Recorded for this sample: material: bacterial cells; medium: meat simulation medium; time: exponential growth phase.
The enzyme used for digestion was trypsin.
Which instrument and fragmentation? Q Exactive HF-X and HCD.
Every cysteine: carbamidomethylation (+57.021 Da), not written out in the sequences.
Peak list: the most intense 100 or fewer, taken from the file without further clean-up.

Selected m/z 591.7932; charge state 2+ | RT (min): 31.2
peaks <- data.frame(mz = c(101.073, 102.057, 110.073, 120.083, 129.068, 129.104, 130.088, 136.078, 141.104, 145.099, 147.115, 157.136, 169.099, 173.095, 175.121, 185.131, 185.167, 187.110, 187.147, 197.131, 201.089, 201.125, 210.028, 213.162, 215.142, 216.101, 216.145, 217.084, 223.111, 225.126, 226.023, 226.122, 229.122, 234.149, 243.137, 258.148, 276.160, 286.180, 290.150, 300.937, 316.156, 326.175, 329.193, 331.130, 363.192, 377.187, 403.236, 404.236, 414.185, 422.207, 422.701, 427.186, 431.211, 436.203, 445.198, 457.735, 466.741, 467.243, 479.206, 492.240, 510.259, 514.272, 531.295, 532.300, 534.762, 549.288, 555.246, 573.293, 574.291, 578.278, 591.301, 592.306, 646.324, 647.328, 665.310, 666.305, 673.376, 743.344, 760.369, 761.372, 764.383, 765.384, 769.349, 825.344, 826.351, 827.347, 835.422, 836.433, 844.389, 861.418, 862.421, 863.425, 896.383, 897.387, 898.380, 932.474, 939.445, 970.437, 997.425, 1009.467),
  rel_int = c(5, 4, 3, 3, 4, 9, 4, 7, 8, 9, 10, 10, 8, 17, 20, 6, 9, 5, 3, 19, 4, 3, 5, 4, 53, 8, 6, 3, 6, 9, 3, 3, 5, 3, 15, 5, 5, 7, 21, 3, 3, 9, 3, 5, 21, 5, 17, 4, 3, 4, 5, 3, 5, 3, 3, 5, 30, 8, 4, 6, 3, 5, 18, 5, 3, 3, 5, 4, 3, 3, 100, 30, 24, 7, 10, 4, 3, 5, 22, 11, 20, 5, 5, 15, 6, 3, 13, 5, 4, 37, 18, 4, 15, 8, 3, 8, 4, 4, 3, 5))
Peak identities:
175.121 → y1
436.203 → y3
549.288 → y4
764.383 → y7
835.422 → y8
932.474 → y9
466.741 → y9++
510.259 → y10++
457.735 → y9-H2O++
223.111 → a2
136.078 → Y immonium
467.243 → y9++ iso1
765.384 → y7 iso1
Ranking:
  YSPAGGTITCR	0.99
Monoisotopic mass: 1181.5499 Da; Precursor error: +18.5 ppm; Intensity explained: 14%; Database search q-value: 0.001; Protein match: histidine kinase (walK, A0A5E9H107); Position in protein: 511-521; Neutral mass: 1181.572 Da